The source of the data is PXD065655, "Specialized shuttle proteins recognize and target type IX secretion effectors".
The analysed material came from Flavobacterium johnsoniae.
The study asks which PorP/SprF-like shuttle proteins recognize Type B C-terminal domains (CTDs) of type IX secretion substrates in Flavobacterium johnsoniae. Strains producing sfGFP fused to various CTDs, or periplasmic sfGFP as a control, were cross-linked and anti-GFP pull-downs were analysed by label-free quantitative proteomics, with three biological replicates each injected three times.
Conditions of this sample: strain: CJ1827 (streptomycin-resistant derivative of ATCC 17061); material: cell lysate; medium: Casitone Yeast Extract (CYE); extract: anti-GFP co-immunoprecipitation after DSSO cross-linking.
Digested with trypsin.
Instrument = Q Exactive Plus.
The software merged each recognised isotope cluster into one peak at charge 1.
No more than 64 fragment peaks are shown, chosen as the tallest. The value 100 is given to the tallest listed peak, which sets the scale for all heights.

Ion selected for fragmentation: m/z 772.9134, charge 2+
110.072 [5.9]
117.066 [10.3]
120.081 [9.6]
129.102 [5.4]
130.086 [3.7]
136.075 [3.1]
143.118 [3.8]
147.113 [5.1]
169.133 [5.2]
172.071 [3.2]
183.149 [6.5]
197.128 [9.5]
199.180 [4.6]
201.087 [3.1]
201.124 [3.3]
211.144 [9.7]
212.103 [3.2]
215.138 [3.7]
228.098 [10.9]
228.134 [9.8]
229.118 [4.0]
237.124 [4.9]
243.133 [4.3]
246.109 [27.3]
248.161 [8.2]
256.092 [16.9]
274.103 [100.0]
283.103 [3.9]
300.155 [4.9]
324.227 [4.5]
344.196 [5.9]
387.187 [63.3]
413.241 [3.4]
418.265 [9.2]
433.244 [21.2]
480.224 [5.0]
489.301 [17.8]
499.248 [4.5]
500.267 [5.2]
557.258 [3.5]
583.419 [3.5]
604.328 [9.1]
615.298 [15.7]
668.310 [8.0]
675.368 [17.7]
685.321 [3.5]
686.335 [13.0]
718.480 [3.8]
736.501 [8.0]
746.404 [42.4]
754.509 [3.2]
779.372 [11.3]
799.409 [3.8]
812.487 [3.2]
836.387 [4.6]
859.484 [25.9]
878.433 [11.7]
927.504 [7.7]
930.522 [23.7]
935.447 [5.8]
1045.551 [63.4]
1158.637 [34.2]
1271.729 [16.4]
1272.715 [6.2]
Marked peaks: y1 +K at 147.113, y2 +T at 248.161, y4 +GI at 418.265, y5 +A at 489.301, y6 +D at 604.328, y7 +A at 675.368, y8 +A at 746.404, y9 +I at 859.484, y10 +A at 930.522, y11 +D at 1045.551, y12 +I at 1158.637, y13 +L at 1271.729, b2 +(cam)-SE at 274.103, b3 +L at 387.187, b4 +I at 500.267, b5 +D at 615.298, b6 +A at 686.335, b7 +I at 799.409, y1-18 at 129.102, y1-17 at 130.086, b2-18 at 256.092, a1 at 117.066, a2 at 246.109, internal-IT-18 at 197.128, internal-ID-28 at 201.124, internal-IT at 215.138, internal-ID at 229.118, internal-EL at 243.133, internal-IDA at 300.155, internal-LIDA at 413.241, y13+i at 1272.715
Possible peptides:
1. (cam)-SELIDAIAADAGITK 0.60
2. SE(cam)LIDAIAADAGITK 0.15
3. something else 0.25
The site of the modification is ambiguous.
Neutral mass: 1543.812 Da